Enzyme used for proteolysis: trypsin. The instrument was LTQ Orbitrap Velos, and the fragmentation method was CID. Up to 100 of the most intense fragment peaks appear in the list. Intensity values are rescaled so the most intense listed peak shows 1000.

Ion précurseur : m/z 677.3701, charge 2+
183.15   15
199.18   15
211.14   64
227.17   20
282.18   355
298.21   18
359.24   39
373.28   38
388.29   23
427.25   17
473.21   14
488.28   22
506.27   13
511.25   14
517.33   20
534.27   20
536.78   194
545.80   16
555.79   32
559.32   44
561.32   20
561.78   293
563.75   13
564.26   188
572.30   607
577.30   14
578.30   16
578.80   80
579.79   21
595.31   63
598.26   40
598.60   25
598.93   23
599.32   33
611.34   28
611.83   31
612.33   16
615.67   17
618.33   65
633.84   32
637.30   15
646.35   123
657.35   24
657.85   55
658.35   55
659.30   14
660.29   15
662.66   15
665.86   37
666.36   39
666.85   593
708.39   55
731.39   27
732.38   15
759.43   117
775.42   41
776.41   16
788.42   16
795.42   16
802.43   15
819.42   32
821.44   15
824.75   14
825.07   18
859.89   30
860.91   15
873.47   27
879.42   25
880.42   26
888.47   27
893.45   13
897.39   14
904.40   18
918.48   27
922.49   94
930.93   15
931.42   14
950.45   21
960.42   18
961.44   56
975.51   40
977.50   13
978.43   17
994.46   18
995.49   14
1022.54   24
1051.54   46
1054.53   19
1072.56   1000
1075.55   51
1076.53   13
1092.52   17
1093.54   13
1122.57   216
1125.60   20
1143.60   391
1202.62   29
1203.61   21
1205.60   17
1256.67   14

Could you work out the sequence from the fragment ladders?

Precursor neutral mass is 1352.726 Da (m/z 677.3701, charge state 2+).

In the y series, reading runs from the C-terminus and begins at water plus a proton (19.018):
y? 359.24: +340.22 = an open gap
y? 488.28: +129.04 = E
y? 559.32: +71.04 = A
y? 646.35: +87.03 = S
y? 759.43: +113.08 = L/I
y? 888.47: +129.04 = E
y? 975.51: +87.04 = S
y? 1072.56: +97.05 = P
y? 1143.60: +71.04 = A
y? 1256.67: +113.07 = L/I
Difference between MH+ and the last y ion: 97.06 = P

b fragments, read from the N-terminus, starting with one proton (1.007):
b2 211.14: +210.13 = possibly L/I + P
b3 282.18: +71.04 = A
b? 595.31: +313.13 = an open gap
b? 708.39: +113.08 = L/I
b? 795.42: +87.03 = S
b? 995.49: +200.07 = possibly A + E, or C + P
Final b -> MH+ less water: 340.23 = an open gap

Reading, N- to C-terminus: PLAPSELSAE<340.22> (unresolved stretches are given as masses). Mass does not tell L from I, so L stands for either.

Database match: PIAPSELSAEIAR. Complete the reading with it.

Gap 340.22 -> IAR (340.222)
The peptide's calculated mass is 1352.730 Da.

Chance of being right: 0.99
Marked peaks:
y10	1072.56
y11²⁺	572.30
y11	1143.60
b3	282.18
y10²⁺	536.78
y6	646.35
y7	759.43
b2	211.14
b6	595.31
b7	708.39
y5	559.32
y9	975.51
y3	359.24
y8	888.47
y4	488.28
y11-H2O	1125.60
b8	795.42
a2	183.15
b6-H2O	577.30
y12	1256.67
b10	995.49